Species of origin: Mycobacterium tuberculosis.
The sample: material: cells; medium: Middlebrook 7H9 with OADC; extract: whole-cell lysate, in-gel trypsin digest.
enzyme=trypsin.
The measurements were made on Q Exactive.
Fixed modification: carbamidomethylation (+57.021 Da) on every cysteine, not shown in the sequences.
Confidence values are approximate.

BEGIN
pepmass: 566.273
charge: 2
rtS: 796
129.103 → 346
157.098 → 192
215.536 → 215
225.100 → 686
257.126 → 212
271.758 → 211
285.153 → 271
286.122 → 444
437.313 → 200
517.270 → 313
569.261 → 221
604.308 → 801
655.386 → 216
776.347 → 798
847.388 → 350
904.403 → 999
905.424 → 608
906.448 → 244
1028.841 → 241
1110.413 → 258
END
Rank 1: AGVGAGDSGGVER 90%
Modifications: none
Elemental formula: C44H74N16O19
Theoretical neutral mass: 1130.5316 Da
Intensity explained: 52%
Protein match: Putative ESX-3 secretion system protein (eccA3, A0A045J3C7)
Protein's organism: Mycobacterium tuberculosis
Order not fixed by the main ion series: A1-V3, G6-D7, G9-R13
Fragment matches: y10 904.403, y6 604.308, y8 776.347, y9 847.388, internal GV-CO 129.103, y5 517.270, b4 285.153, internal GV 157.098